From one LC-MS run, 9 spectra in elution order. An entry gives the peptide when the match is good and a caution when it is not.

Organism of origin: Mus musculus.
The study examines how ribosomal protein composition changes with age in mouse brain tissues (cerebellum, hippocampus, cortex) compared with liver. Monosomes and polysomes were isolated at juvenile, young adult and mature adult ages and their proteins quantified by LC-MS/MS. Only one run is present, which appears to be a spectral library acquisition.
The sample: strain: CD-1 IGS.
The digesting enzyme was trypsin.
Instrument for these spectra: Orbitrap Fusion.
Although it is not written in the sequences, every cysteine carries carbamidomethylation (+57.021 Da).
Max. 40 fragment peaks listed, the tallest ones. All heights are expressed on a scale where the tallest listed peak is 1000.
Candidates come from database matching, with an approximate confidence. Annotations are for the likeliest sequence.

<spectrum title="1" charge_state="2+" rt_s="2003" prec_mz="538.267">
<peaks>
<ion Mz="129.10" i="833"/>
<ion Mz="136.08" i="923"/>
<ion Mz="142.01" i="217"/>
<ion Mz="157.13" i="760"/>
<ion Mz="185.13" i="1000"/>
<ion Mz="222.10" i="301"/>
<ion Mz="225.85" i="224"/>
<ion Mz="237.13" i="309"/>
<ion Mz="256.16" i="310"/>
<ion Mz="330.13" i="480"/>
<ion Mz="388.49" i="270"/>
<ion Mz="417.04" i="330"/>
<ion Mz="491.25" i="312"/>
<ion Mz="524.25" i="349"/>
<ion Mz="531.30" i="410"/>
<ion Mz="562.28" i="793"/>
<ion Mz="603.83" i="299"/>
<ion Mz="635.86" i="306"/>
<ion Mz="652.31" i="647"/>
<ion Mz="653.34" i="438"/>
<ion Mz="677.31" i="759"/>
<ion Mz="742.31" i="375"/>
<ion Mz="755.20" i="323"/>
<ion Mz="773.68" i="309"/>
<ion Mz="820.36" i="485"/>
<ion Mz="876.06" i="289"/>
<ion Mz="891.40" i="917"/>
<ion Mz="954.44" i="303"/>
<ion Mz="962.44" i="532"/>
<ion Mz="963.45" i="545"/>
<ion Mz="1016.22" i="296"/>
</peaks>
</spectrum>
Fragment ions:
129.10 y1-18
157.13 a2
185.13 b2
256.16 b3
491.25 y4
562.28 y5
677.31 y6
820.36 y7
891.40 y8
962.44 y9
963.45 y9+i
What it could be:
1. LAAE[Methyl]DATNEK - 90%

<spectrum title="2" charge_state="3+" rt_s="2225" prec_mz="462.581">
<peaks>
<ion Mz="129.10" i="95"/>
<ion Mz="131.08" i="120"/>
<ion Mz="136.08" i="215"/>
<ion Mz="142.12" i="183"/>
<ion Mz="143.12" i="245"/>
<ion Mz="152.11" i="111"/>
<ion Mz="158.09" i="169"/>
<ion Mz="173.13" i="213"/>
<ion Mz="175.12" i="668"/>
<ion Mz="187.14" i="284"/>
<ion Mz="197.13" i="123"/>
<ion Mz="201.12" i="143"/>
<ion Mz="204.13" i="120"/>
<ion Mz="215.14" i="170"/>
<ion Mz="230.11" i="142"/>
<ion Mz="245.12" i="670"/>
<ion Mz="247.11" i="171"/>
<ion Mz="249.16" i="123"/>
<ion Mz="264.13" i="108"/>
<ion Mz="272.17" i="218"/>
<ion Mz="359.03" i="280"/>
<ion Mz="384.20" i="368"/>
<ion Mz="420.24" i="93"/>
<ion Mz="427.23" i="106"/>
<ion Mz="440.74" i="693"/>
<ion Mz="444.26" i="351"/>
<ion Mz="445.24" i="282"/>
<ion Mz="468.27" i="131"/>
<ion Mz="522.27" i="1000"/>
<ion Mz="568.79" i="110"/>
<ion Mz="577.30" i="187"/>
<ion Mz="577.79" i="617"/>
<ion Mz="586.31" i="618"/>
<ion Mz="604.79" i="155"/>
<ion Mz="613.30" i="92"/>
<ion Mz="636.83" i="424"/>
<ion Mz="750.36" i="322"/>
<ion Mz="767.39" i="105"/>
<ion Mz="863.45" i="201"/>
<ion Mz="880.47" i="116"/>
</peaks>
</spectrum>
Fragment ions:
136.08 imm(Y)
158.09 y1-17
175.12 y1
187.14 a2
197.13 b2-18
215.14 b2
230.11 int(TQ)
272.17 y2
384.20 y7^2
440.74 y8^2
468.27 y4-17
522.27 y9^2
577.30 y10-18^2
577.79 y10-17^2
586.31 y10^2
636.83 y11^2
750.36 y7-17
767.39 y7
863.45 y8-17
880.47 y8
What it could be:
1. LTQYID[Dehydrated]GQGRPR - 85%

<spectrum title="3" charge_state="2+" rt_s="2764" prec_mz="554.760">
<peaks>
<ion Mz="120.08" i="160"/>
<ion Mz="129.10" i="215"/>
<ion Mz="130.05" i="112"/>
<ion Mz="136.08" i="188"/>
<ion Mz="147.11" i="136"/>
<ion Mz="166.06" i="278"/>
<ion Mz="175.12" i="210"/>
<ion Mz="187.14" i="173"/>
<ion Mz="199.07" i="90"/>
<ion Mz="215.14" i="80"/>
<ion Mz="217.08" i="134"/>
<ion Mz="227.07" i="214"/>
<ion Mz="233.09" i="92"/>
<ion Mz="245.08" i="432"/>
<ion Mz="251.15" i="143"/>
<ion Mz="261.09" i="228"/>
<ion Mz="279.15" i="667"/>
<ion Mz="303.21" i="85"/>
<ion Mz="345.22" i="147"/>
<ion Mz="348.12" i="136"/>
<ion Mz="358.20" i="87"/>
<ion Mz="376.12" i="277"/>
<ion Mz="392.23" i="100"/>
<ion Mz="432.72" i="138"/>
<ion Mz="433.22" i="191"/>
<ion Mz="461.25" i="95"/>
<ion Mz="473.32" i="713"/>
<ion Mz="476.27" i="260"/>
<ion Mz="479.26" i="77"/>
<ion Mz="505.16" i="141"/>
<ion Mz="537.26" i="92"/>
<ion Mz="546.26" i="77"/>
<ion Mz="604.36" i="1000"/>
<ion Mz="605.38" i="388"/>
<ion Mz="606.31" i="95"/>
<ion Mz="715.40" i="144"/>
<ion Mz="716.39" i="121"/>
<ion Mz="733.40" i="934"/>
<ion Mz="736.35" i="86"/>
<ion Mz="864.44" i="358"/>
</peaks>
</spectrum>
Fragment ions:
129.10 y1-18
147.11 y1
217.08 a2
227.07 b2-18
233.09 int(EM-28)
245.08 b2
261.09 int(EM)
303.21 y2
348.12 a3
358.20 y6-18^2
376.12 b3
432.72 y7^2
473.32 y4
505.16 b4
604.36 y5
715.40 y6-18
733.40 y6
864.44 y7
What it could be:
1. [Formyl]-SEMEMGLRK - 90%

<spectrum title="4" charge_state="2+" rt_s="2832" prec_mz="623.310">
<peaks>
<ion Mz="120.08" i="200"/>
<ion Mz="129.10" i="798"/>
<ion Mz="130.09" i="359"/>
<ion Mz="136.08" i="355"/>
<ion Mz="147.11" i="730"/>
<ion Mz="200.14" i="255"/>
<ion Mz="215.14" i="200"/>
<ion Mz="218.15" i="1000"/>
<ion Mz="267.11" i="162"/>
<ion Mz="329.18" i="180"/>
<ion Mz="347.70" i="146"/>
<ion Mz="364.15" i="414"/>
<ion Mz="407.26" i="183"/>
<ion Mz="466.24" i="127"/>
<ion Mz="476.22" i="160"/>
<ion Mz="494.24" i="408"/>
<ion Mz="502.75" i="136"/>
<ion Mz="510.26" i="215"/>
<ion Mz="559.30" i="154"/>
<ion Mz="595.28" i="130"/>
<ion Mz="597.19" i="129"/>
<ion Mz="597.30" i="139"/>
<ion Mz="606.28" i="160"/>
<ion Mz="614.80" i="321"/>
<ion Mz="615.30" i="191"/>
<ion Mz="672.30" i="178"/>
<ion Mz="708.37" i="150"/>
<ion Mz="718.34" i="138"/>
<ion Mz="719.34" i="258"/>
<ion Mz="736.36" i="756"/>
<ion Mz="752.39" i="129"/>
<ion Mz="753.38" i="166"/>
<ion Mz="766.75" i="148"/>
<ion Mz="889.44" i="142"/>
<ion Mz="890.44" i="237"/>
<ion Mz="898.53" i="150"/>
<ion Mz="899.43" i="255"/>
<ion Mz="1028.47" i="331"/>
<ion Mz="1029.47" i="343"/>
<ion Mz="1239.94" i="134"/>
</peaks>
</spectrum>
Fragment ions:
129.10 y1-18
130.09 y1-17
136.08 imm(Y)
147.11 y1
200.14 y2-18
215.14 a2
218.15 y2
267.11 int(HE)
329.18 a3
364.15 int(YEA)
466.24 a4
494.24 b4
510.26 y4
708.37 a6
719.34 b6-17
736.36 b6
752.39 y6
889.44 y7
899.43 b7
1028.47 b8
1029.47 b8+i
What it could be:
1. [Formyl]-TLNHEIYEAK - 80%

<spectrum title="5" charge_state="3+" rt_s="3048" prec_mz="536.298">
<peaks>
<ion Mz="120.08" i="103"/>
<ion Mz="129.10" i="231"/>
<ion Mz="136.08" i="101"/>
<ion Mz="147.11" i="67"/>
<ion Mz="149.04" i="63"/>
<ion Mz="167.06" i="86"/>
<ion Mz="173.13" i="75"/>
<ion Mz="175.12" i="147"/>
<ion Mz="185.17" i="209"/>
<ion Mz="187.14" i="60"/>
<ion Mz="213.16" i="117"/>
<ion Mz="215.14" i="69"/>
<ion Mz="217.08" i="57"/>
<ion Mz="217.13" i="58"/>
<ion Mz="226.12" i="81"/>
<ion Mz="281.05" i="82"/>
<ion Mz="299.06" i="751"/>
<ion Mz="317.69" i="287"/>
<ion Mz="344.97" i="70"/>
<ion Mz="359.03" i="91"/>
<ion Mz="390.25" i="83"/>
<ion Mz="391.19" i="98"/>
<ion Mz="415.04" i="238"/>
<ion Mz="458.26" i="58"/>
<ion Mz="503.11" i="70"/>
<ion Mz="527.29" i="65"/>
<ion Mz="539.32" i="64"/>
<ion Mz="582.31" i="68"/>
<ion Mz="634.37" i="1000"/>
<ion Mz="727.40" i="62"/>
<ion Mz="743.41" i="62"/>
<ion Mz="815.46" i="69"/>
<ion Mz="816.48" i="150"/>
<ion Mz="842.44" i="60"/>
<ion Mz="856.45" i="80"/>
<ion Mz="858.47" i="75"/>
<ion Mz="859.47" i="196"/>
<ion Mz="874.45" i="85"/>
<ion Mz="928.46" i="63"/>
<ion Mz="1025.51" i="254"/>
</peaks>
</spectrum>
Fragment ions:
120.08 imm(F)
175.12 y1
226.12 b2-18
317.69 y5^2
390.25 y3
458.26 b4
539.32 b5-18
634.37 y5
727.40 b7-18
856.45 b8-18
874.45 b8
What it could be:
1. [Formyl]-SKITVTSEVPFSKR - 35%

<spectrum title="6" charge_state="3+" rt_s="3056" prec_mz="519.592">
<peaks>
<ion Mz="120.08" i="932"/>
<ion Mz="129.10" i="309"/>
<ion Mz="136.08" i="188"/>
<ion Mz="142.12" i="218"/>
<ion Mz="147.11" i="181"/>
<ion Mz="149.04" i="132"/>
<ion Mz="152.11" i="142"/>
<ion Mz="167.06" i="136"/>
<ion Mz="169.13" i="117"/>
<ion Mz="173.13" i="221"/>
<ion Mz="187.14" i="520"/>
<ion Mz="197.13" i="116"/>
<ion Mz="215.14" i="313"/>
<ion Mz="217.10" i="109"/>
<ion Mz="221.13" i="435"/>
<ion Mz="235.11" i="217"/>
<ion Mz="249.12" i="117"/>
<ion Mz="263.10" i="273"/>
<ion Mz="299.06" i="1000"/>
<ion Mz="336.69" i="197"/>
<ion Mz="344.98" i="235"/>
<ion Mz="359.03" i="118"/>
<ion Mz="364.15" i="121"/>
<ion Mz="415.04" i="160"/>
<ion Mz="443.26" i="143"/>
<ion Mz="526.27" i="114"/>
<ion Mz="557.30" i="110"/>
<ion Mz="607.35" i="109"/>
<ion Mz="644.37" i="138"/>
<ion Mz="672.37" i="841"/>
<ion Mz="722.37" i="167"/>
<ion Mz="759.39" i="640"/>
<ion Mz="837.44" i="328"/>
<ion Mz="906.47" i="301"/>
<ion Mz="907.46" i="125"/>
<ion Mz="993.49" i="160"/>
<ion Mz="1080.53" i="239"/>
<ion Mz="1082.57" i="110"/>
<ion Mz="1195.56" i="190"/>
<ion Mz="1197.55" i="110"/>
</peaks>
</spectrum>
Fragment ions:
120.08 imm(F)
129.10 y1-18
147.11 y1
187.14 a2
197.13 b2-18
215.14 b2
217.10 int(SF-18)
221.13 int(TF-28)
235.11 int(SF)
249.12 int(TF)
263.10 int(FD)
336.69 y6^2
364.15 int(TFD)
443.26 y4-18
557.30 y5-18
672.37 y6
759.39 y7
906.47 y8
993.49 y9
1080.53 y10
1195.56 y11
What it could be:
1. LTFDSSFSPNT[Formyl]GKK - 80%
2. LTFDSSFSPNTGK[Formyl]K - 5%
The doubt is over which residue is modified.

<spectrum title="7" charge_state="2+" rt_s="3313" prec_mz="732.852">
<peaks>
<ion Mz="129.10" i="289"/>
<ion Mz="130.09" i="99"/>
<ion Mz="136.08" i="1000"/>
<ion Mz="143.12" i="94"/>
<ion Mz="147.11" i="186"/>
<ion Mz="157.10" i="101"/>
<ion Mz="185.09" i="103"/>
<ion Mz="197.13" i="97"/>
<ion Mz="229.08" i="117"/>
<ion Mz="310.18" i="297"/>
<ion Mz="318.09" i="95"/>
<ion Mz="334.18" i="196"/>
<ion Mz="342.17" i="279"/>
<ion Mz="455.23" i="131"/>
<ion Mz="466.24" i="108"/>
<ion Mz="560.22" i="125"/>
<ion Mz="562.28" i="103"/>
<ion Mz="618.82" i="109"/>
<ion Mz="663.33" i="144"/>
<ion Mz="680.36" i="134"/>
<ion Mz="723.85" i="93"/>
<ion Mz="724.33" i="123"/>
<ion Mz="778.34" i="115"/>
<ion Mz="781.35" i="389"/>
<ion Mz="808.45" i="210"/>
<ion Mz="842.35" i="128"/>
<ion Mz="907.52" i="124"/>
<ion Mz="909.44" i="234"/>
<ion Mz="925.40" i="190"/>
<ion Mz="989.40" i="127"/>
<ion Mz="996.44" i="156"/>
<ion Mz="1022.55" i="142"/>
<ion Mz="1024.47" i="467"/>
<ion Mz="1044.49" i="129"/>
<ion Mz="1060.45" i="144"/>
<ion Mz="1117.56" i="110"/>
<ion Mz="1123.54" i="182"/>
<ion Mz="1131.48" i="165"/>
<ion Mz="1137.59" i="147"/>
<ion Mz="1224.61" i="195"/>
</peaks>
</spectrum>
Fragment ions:
229.08 b2
342.17 b3
455.23 y8^2
466.24 y4
562.28 y10^2
618.82 y11^2
723.85 parent-18^2
724.33 y6
781.35 y7
909.44 y8
1024.47 y9
1123.54 y10
What it could be:
1. [Formyl]-EALVDKGEEFSGR - 85%

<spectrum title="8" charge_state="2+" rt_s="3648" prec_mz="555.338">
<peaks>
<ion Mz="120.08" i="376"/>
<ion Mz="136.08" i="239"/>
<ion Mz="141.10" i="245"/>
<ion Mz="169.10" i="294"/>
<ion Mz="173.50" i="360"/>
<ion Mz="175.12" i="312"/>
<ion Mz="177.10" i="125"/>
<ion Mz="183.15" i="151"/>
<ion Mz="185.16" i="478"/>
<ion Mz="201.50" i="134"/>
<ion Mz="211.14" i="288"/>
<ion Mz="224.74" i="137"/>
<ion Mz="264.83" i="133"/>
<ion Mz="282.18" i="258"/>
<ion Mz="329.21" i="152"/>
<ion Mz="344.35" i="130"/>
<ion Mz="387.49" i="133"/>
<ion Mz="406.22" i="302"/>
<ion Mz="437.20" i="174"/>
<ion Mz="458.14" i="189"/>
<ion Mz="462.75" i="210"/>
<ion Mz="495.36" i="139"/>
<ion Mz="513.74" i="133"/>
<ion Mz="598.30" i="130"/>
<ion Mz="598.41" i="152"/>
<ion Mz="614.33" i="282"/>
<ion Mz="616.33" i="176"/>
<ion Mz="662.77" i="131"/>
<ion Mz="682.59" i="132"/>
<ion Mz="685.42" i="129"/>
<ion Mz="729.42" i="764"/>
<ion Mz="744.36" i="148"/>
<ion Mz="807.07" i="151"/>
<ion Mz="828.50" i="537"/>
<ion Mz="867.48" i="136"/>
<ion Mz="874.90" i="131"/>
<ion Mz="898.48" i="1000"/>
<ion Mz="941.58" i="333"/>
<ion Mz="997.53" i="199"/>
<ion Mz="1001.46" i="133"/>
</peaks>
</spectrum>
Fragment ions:
141.10 a2
169.10 b2
175.12 y1
282.18 b3
729.42 y6
828.50 y7
941.58 y8
What it could be:
1. APLVLE[Methyl]QGLR - 85%

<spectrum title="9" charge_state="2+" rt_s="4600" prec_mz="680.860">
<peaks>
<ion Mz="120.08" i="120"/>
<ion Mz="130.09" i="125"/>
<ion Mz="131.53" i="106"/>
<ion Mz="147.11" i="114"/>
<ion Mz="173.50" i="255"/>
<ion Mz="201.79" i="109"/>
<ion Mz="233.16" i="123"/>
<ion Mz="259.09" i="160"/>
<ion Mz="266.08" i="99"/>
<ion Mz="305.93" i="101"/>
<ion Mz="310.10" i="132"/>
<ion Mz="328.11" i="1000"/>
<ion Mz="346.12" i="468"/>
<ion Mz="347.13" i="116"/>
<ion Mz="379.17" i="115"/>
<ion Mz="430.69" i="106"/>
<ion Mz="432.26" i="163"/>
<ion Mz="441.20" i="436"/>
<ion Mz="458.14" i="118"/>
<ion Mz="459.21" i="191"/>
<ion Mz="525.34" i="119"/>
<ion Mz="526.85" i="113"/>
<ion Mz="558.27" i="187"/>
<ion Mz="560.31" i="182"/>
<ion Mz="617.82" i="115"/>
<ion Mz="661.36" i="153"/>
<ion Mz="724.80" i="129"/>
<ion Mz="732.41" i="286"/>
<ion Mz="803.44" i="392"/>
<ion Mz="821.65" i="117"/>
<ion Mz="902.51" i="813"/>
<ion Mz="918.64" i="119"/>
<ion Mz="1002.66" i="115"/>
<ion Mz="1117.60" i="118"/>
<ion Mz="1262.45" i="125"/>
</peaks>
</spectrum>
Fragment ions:
130.09 y1-17
147.11 y1
259.09 b2
328.11 b3-18
346.12 b3
432.26 y3
441.20 b4-18
459.21 b4
558.27 b5
661.36 y5
732.41 y6
803.44 y7
902.51 y8
What it could be:
1. [Formyl]-TESIVAATQWVK - 90%